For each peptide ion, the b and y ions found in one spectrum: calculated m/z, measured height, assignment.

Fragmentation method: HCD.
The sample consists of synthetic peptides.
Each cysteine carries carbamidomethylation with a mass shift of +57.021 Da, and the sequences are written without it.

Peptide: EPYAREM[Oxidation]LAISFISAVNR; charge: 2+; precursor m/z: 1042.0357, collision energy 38
mz:175.119 ab:1.000 y1
mz:227.103 ab:0.104 b2
mz:289.162 ab:0.271 y2
mz:459.267 ab:0.106 y4
mz:546.299 ab:0.373 y5
mz:617.304 ab:0.112 b5
mz:746.347 ab:0.090 b6
mz:806.452 ab:0.271 y7
mz:893.484 ab:0.615 y8
mz:977.514 ab:0.464 y17++
mz:1006.568 ab:0.485 y9
mz:1077.605 ab:0.583 y10
mz:1190.689 ab:0.568 y11

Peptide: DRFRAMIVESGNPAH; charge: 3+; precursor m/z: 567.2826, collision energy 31
mz:156.077 ab:1.000 y1
mz:227.114 ab:0.036 y2
mz:272.135 ab:0.007 b2
mz:288.156 ab:0.007 b4++
mz:324.167 ab:0.107 y3
mz:356.156 ab:0.004 y7++
mz:389.195 ab:0.008 b6++
mz:438.210 ab:0.004 y4
mz:445.737 ab:0.008 b7++
mz:559.792 ab:0.080 b9++
mz:575.305 ab:0.004 b4
mz:582.263 ab:0.025 y6
mz:603.308 ab:0.026 b10++
mz:631.819 ab:0.156 b11++
mz:641.322 ab:0.028 y12++
mz:688.841 ab:0.903 b12++
mz:711.306 ab:0.022 y7
mz:714.856 ab:0.013 y13++
mz:737.367 ab:0.193 b13++
mz:772.886 ab:0.640 b14++
mz:810.374 ab:0.016 y8
mz:1262.631 ab:0.004 b11
mz:1376.674 ab:0.013 b12

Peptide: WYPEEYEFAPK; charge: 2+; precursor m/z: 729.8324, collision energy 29
mz:147.113 ab:0.019 y1
mz:244.166 ab:0.220 y2
mz:315.203 ab:0.067 y3
mz:350.150 ab:0.140 b2
mz:447.203 ab:0.002 b3
mz:462.271 ab:0.086 y4
mz:506.735 ab:0.001 y8++
mz:555.261 ab:1.000 y9++
mz:576.245 ab:0.001 b4
mz:591.314 ab:0.045 y5
mz:636.793 ab:0.068 y10++
mz:705.288 ab:0.002 b5
mz:754.377 ab:0.096 y6
mz:883.420 ab:0.164 y7
mz:1012.462 ab:0.139 y8
mz:1109.515 ab:0.936 y9
mz:1215.499 ab:0.002 b9
mz:1272.578 ab:0.032 y10

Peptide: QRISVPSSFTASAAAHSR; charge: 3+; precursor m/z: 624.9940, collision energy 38
mz:175.119 ab:0.345 y1
mz:200.109 ab:0.047 y3++
mz:262.151 ab:0.116 y2
mz:271.146 ab:0.036 y5++
mz:285.167 ab:0.041 b2
mz:306.664 ab:0.044 y6++
mz:350.180 ab:0.056 y7++
mz:399.210 ab:0.178 y3
mz:470.247 ab:0.340 y4
mz:485.283 ab:0.170 b4
mz:541.284 ab:0.451 y5
mz:584.352 ab:1.000 b5
mz:612.321 ab:0.337 y6
mz:699.353 ab:0.847 y7
mz:768.436 ab:0.233 b7
mz:770.390 ab:0.823 y8
mz:855.468 ab:0.457 b8
mz:871.438 ab:0.565 y9
mz:1002.537 ab:0.149 b9
mz:1018.506 ab:0.112 y10
mz:1105.538 ab:0.045 y11

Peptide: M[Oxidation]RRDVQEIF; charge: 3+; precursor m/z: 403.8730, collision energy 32
mz:166.086 ab:0.593 y1
mz:279.170 ab:0.020 y2
mz:288.140 ab:0.227 b4++
mz:337.674 ab:0.099 b5++
mz:401.703 ab:0.395 b6++
mz:466.224 ab:1.000 b7++
mz:522.766 ab:0.047 b8++

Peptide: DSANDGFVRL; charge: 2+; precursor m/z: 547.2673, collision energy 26
mz:132.102 ab:0.072 y1
mz:203.066 ab:0.376 b2
mz:274.103 ab:0.110 b3
mz:288.203 ab:0.423 y2
mz:353.698 ab:0.006 y6++
mz:387.271 ab:0.352 y3
mz:388.146 ab:0.122 b4
mz:410.719 ab:0.075 y7++
mz:446.238 ab:0.099 y8++
mz:481.720 ab:0.045 b9++
mz:489.754 ab:0.034 y9++
mz:503.173 ab:0.115 b5
mz:534.340 ab:0.223 y4
mz:560.195 ab:0.011 b6
mz:591.361 ab:0.892 y5
mz:706.388 ab:0.768 y6
mz:707.263 ab:0.028 b7
mz:806.332 ab:0.018 b8
mz:820.431 ab:1.000 y7
mz:891.468 ab:0.421 y8
mz:962.433 ab:0.055 b9
mz:978.500 ab:0.009 y9

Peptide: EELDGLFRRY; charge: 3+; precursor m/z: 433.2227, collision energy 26
mz:182.081 ab:0.020 y1
mz:259.092 ab:0.020 b2
mz:321.180 ab:0.029 y4++
mz:377.722 ab:0.022 y5++
mz:406.232 ab:0.557 y6++
mz:463.746 ab:1.000 y7++
mz:520.288 ab:0.903 y8++
mz:584.809 ab:0.104 y9++

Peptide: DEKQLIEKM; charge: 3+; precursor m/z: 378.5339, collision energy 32
mz:150.058 ab:0.274 y1
mz:245.077 ab:0.235 b2
mz:260.644 ab:0.115 y4++
mz:278.153 ab:1.000 y2
mz:373.172 ab:0.427 b3
mz:407.196 ab:0.588 y3
mz:501.230 ab:0.760 b4
mz:520.280 ab:0.215 y4
mz:614.314 ab:0.258 b5

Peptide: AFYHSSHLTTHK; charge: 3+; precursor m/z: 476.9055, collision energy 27
mz:147.113 ab:0.133 y1
mz:219.113 ab:0.275 b2
mz:284.172 ab:0.041 y2
mz:300.179 ab:0.032 y5++
mz:368.709 ab:0.032 y6++
mz:382.176 ab:0.025 b3
mz:385.219 ab:0.054 y3
mz:412.225 ab:0.022 y7++
mz:415.683 ab:0.192 b7++
mz:455.741 ab:0.177 y8++
mz:472.225 ab:0.057 b8++
mz:486.267 ab:0.190 y4
mz:519.235 ab:0.047 b4
mz:522.749 ab:0.032 b9++
mz:524.270 ab:0.545 y9++
mz:573.272 ab:0.008 b10++
mz:599.351 ab:0.162 y5
mz:605.802 ab:1.000 y10++
mz:641.802 ab:0.060 b11++
mz:679.336 ab:0.180 y11++
mz:693.299 ab:0.022 b6
mz:736.410 ab:0.029 y6
mz:823.442 ab:0.050 y7
mz:830.358 ab:0.078 b7
mz:910.474 ab:0.167 y8
mz:943.442 ab:0.011 b8
mz:1044.490 ab:0.008 b9
mz:1145.537 ab:0.009 b10

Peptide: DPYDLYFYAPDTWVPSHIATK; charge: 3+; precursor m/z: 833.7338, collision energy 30
mz:147.113 ab:0.068 y1
mz:213.087 ab:0.177 b2
mz:248.160 ab:0.047 y2
mz:319.198 ab:0.073 y3
mz:376.150 ab:0.199 b3
mz:377.216 ab:0.135 y7++
mz:432.282 ab:0.064 y4
mz:491.177 ab:0.249 b4
mz:569.341 ab:0.024 y5
mz:604.261 ab:0.158 b5
mz:656.373 ab:0.049 y6
mz:676.354 ab:0.160 y12++
mz:711.872 ab:0.055 y13++
mz:753.425 ab:1.000 y7
mz:767.325 ab:0.156 b6
mz:852.494 ab:0.232 y8
mz:914.393 ab:0.136 b7
mz:1038.573 ab:0.094 y9
mz:1077.456 ab:0.086 b8
mz:1139.621 ab:0.066 y10
mz:1148.494 ab:0.195 b9
mz:1254.648 ab:0.023 y11
mz:1351.700 ab:0.189 y12
mz:1422.738 ab:0.030 y13

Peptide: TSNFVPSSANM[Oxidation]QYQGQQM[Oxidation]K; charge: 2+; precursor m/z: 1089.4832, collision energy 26
mz:147.113 ab:0.005 y1
mz:294.148 ab:0.026 y2
mz:303.130 ab:0.053 b3
mz:422.207 ab:0.116 y3
mz:450.198 ab:0.365 b4
mz:549.267 ab:0.401 b5
mz:550.265 ab:0.078 y4
mz:607.287 ab:0.086 y5
mz:646.320 ab:0.010 b6
mz:733.352 ab:0.009 b7
mz:735.345 ab:0.050 y6
mz:815.353 ab:1.000 y14++
mz:820.384 ab:0.009 b8
mz:864.888 ab:0.131 y15++
mz:891.421 ab:0.028 b9
mz:898.409 ab:0.046 y7
mz:938.422 ab:0.043 y16++
mz:995.443 ab:0.032 y17++
mz:1026.467 ab:0.022 y8
mz:1152.499 ab:0.008 b11
mz:1173.503 ab:0.022 y9
mz:1280.558 ab:0.010 b12
mz:1287.546 ab:0.062 y10
mz:1358.583 ab:0.026 y11
mz:1445.615 ab:0.030 y12
mz:1571.679 ab:0.008 b14
mz:1629.700 ab:0.438 y14

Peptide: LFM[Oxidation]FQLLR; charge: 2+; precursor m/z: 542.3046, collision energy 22
mz:175.119 ab:0.188 y1
mz:261.160 ab:0.481 b2
mz:288.203 ab:0.155 y2
mz:401.287 ab:0.176 y3
mz:408.195 ab:0.339 b3
mz:412.228 ab:0.481 y6++
mz:485.763 ab:0.634 y7++
mz:529.346 ab:0.211 y4
mz:555.264 ab:0.047 b4
mz:676.414 ab:0.697 y5
mz:683.322 ab:0.065 b5
mz:796.406 ab:0.084 b6
mz:823.449 ab:1.000 y6
mz:909.490 ab:0.059 b7
mz:970.518 ab:0.109 y7

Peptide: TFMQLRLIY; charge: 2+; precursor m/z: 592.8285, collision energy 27
mz:182.081 ab:0.373 y1
mz:249.123 ab:0.438 b2
mz:295.165 ab:0.129 y2
mz:380.164 ab:0.057 b3
mz:389.207 ab:0.121 b6++
mz:445.749 ab:0.144 b7++
mz:468.770 ab:0.088 y7++
mz:502.292 ab:0.044 b8++
mz:564.350 ab:0.111 y4
mz:677.434 ab:0.197 y5
mz:777.408 ab:0.149 b6
mz:805.493 ab:0.362 y6
mz:890.492 ab:0.425 b7
mz:936.534 ab:1.000 y7
mz:1003.576 ab:0.273 b8

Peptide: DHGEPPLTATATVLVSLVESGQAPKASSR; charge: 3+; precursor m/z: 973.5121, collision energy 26
mz:175.119 ab:0.048 y1
mz:253.093 ab:0.419 b2
mz:310.115 ab:0.119 b3
mz:349.183 ab:0.026 y3
mz:420.220 ab:0.033 y4
mz:439.157 ab:1.000 b4
mz:494.762 ab:0.031 y10++
mz:536.210 ab:0.033 b5
mz:545.762 ab:0.017 b11++
mz:559.283 ab:0.016 y11++
mz:596.286 ab:0.040 b12++
mz:645.368 ab:0.133 y6
mz:645.820 ab:0.033 b13++
mz:702.362 ab:0.081 b14++
mz:708.876 ab:0.023 y14++
mz:716.405 ab:0.057 y7
mz:751.896 ab:0.043 b15++
mz:901.485 ab:0.073 y9
mz:901.488 ab:0.073 b18++
mz:988.517 ab:0.096 y10
mz:1087.095 ab:0.029 y22++
mz:1117.560 ab:0.095 y11
mz:1192.163 ab:0.034 y24++
mz:1216.628 ab:0.142 y12
mz:1240.690 ab:0.258 y25++
mz:1290.632 ab:0.031 b13
mz:1329.712 ab:0.035 y13
mz:1333.722 ab:0.037 y27++
mz:1416.744 ab:0.057 y14